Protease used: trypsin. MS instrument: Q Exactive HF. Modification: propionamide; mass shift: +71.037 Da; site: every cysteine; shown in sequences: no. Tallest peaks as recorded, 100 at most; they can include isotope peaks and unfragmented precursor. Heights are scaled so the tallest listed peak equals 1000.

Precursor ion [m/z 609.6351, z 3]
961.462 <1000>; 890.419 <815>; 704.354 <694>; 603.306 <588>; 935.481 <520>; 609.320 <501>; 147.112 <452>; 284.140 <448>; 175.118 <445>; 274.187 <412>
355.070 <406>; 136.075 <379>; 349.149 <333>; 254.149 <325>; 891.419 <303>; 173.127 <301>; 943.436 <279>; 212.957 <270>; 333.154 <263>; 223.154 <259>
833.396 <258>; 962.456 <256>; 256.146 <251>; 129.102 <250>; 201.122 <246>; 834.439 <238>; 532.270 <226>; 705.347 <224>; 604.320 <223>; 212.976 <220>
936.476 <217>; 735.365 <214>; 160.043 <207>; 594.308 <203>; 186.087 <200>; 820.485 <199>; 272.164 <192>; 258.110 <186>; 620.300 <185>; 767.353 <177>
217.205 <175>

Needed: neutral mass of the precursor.
1825.883 Da. Working: subtract the proton mass 1.00728 from the m/z, then multiply by 3.

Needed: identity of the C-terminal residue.
It is arginine (R).

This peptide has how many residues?
A total of 17 residues.

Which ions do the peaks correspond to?
136.075 Y immonium, 173.127 internal-SI-28, 175.118 y1, 186.087 internal-GQ, 201.122 internal-SI, 254.149 b3-18, 274.187 y2, 333.154 internal-GQF, 349.149 internal-YGQ, 532.270 y4, 603.306 y5, 620.300 b6, 704.354 y6, 833.396 y7, 890.419 y8, 891.419 y8 iso1, 943.436 y9-18, 961.462 y9

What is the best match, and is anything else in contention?
ASIYGQFVAGETAEEVR (prob. 0.99)

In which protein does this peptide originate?
Hydroxyproline dehydrogenase (PRODH2, A6QQ74), residues 78 to 94.

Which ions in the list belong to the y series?
y1, y2, y4, y5, y6, y7, y8 and y9.

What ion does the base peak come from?
m/z 961.462 is assigned as y9, that is, the last 9 residues (AGETAEEVR), charge 1+.

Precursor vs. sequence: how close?
theoretical_mz=609.6355; error=-0.6 ppm.